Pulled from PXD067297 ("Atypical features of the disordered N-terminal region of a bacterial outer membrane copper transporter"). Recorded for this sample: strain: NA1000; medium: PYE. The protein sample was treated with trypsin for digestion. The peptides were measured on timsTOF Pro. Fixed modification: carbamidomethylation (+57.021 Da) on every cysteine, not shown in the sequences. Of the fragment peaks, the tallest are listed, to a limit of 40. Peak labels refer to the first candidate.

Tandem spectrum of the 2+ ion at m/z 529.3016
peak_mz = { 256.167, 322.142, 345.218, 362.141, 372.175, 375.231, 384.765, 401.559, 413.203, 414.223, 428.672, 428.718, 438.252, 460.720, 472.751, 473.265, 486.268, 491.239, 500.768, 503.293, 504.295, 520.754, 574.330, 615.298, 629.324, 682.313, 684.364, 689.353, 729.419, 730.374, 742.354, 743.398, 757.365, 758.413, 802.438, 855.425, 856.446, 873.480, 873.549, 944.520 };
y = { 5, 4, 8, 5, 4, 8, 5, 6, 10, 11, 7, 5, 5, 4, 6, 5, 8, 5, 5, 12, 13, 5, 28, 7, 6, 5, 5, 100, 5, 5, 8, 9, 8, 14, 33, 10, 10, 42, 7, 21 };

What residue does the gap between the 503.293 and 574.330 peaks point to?
The peaks are 71.037 apart, matching alanine (A) with residue mass 71.037.

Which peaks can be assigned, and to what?
375.231 y3+ +SLR; 503.293 y4+ +Q; 574.330 y5+ +A; 689.353 y6+ +D; 802.438 y7+ +L; 873.480 y8+ +A; 944.520 y9+ +A; 256.167 b3+ +LAA; 486.268 y4-NH3+; 856.446 y8-NH3+

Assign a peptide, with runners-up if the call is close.
LAALDAQSLR
Estimated probability: 0.99